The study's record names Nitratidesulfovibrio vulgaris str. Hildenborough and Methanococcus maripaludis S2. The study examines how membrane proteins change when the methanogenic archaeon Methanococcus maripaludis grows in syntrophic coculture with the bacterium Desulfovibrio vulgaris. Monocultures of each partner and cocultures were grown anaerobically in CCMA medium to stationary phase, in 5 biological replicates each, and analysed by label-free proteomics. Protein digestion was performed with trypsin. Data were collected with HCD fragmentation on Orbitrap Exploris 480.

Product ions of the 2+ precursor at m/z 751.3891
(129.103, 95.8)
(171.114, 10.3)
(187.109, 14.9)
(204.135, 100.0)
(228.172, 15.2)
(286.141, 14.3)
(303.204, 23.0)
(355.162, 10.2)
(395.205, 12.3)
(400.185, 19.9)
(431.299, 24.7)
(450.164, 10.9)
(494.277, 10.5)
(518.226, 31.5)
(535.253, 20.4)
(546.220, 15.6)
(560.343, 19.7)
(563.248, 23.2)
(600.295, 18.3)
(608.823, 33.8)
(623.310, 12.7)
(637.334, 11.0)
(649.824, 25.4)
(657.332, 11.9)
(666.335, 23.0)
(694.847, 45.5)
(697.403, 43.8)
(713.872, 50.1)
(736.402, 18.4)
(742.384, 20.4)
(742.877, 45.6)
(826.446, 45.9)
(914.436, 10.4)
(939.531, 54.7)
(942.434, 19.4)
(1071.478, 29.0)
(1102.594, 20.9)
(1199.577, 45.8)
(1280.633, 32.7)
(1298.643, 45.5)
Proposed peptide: LGDNYLEHEKVKG
Match confidence: 0.99
Molecular formula: C66H104N18O22; Monoisotopic mass: 1500.7573 Da; Precursor error: +4.3 ppm; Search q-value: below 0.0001; Protein: Menaquinone reductase, iron-sulfur cluster-binding subunit (qrcC, Q72E85); Residues: 243-255; Organism: Nitratidesulfovibrio vulgaris
Marked peaks:
171.114  b2
187.109  y2-NH3
204.135  y2
228.172  int(KV)
286.141  b3
303.204  y3
395.205  int(HEK)
400.185  b4
431.299  y4
450.164  int(GDNY)
494.277  int(HEKV)
535.253  a5
546.220  b5-NH3
560.343  y5
563.248  b5
600.295  b10^2
608.823  y10^2
649.824  b11^2
657.332  y11-H2O^2
666.335  y11^2
694.847  y12^2
697.403  y6
713.872  b12^2
742.384  p-H2O^2
742.877  p-NH3^2
826.446  y7
914.436  a8
939.531  y8
942.434  b8
1071.478  b9
1102.594  y9
1199.577  b10
1280.633  b11-H2O
1298.643  b11